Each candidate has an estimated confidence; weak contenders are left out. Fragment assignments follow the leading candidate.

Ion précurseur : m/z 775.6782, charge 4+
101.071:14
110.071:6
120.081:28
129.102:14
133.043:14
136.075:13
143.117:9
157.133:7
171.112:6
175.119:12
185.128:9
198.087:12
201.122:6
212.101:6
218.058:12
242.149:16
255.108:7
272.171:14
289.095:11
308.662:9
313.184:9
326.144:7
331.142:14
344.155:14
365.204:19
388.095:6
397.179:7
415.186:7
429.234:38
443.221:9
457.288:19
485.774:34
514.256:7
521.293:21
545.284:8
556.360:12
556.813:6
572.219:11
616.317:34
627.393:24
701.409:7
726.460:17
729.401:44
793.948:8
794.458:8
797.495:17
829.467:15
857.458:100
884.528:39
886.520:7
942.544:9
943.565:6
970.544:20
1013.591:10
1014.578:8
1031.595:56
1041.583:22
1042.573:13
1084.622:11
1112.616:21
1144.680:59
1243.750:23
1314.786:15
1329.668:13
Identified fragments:
101.071,imm Q
120.081,imm F
133.043,imm C(cam)
143.117,internal GL-CO
157.133,internal AL-CO
171.112,internal GL
175.119,y1
185.128,internal AL
218.058,internal C(+57.02)G
242.149,internal LQ
272.171,y2
289.095,internal AC(+57.02)G
308.662,b5++
313.184,internal QAL
331.142,internal C(+57.02)GL
365.204,b6++
429.234,b7++
457.288,y4
485.774,b8++
521.293,b9++
545.284,b4
556.360,y5
556.813,b10++
616.317,b5
627.393,y6
701.409,a6
726.460,y7
729.401,b6
793.948,y17++
797.495,y8
829.467,y18++
857.458,b7
884.528,y9
942.544,a8
970.544,b8
1013.591,y10-H2O
1014.578,y10-NH3
1031.595,y10
1041.583,b9
1084.622,a10
1112.616,b10
1144.680,y11
1243.750,y12
1314.786,y13
1329.668,b12
Interpretation: (+42.01)-AFRQALQLAAC(+57.02)GLAGGSAAVLFSAVAVGKPR [99%]
Chemical formula: C138H227N41O38S; Matched intensity: 85%; Protein: Serine/threonine-protein phosphatase PGAM5, mitochondrial (PGAM5, Q96HS1); Residues: 2-32; Residues the ladder does not order: A1-Q4, C11-G12, G15-A18, G28-K29

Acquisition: The sample analysed here came from Homo sapiens. The sample: strain: HUVEC (primary human umbilical vein endothelial cells); material: endothelial cells; treatment: interleukin 1-beta; extract: nuclear protein fraction; method: label-free DDA, Q Exactive. The proteins were cleaved with trypsin. Fragmentation: HCD.